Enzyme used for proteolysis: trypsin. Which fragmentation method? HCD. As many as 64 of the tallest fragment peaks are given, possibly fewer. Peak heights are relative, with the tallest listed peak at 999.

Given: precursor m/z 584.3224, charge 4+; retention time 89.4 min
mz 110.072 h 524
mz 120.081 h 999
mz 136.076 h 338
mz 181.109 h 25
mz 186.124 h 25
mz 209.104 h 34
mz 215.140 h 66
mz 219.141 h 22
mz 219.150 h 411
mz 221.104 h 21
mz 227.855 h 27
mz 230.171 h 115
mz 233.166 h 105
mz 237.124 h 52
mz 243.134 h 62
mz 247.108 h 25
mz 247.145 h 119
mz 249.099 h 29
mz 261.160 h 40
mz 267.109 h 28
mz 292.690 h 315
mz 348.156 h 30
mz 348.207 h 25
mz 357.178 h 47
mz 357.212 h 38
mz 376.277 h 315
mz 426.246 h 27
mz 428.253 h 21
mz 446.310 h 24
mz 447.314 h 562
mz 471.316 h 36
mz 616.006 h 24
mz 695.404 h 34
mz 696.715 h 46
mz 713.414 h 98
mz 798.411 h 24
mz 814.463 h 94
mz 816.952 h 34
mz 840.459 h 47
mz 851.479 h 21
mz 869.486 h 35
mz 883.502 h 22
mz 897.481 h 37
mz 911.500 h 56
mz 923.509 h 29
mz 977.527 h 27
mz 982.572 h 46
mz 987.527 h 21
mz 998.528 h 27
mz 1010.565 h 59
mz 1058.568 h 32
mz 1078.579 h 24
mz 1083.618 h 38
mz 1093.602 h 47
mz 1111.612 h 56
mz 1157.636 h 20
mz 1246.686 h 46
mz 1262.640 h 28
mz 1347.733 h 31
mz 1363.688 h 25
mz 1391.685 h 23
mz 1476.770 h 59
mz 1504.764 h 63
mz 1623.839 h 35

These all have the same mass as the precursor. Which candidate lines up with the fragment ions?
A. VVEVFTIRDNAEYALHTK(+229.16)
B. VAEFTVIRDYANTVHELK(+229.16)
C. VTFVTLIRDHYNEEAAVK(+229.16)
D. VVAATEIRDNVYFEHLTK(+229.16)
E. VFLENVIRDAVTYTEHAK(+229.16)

E
Matches (b and y ions) = 1 for A, 2 for B, 1 for C, 1 for D and 14 for E.

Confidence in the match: 99%
Interpreted peaks:
ion	m/z
imm. F	120.081
y2	447.314
imm. H	110.072
a2	219.150
imm. Y	136.076
y1	376.277
y3^2	292.690
b2	247.145
intact tag	230.171
int(FL-CO)	233.166
y4	713.414
y5	814.463
int(LE-CO)	215.140
int(LE)	243.134
int(LEN)	357.178
y16^3	696.715
int(FL)	261.160
y4^2	357.212
int(HA)	209.104
y12^2	816.952
y4-H2O	695.404
int(EH-H2O)	249.099
y14^2	923.509
int(EH)	267.109
y6	977.527
int(HA-CO)	181.109
y4-H2O^2	348.207
y7	1078.579
y14^3	616.006
b10	1157.636